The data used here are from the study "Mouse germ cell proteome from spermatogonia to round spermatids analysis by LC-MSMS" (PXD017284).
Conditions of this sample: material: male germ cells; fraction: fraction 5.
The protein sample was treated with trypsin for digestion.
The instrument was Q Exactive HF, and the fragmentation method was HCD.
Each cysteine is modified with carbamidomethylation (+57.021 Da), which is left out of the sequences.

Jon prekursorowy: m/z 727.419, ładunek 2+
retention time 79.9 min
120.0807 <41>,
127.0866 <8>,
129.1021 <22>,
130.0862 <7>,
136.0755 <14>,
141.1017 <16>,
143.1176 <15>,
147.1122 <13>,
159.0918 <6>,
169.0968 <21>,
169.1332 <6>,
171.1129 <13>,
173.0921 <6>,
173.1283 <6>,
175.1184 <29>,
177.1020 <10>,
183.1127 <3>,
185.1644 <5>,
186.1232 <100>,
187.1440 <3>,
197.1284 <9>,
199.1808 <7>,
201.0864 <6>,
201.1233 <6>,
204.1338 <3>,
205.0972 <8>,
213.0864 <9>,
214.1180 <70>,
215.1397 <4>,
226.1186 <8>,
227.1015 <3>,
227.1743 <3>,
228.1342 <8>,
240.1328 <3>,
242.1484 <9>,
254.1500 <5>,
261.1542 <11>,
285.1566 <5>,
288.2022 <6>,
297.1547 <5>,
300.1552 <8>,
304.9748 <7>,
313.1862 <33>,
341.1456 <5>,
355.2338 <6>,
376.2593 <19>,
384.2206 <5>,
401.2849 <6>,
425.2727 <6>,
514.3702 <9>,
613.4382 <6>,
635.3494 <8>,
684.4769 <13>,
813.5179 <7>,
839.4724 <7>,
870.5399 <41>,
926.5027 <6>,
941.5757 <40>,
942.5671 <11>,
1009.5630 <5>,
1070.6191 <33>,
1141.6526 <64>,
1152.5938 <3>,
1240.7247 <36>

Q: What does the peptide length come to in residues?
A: Peptide length = 14 residues.

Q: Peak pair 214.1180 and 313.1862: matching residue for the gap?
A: The gap equals 99.0682 and corresponds to valine (V), which has a residue mass of 99.0684.

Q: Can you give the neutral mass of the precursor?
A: It comes to 1452.823 Da, via (m/z − 1.00728) × 2.

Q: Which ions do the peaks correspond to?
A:
186.1232,a2
214.1180,b2
1141.6526,y11
870.5399,y8
941.5757,y9
1240.7247,y12
1070.6191,y10
313.1862,b3
175.1184,y1
143.1176,internal-VA-CO
171.1129,internal-VA
684.4769,y6
514.3702,y4
300.1552,internal-VAE
813.5179,y7
199.1808,internal-LL-CO
201.0864,internal-AE
613.4382,y5
288.2022,y2
173.0921,internal-AE-CO
401.2849,y3
384.2206,b4
227.1743,internal-LL

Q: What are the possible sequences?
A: NVVAEAGEAVLLLR
Match confidence: 0.99

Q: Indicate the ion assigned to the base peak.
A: m/z 186.1232 represents a2, namely the first 2 residues (NV), charge 1+, minus CO.

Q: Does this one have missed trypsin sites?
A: There are none.

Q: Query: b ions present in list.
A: b2, b3 and b4.

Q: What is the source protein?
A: Uncharacterized protein KIAA2013 (Kiaa2013, Q91X21), residues 132 to 145.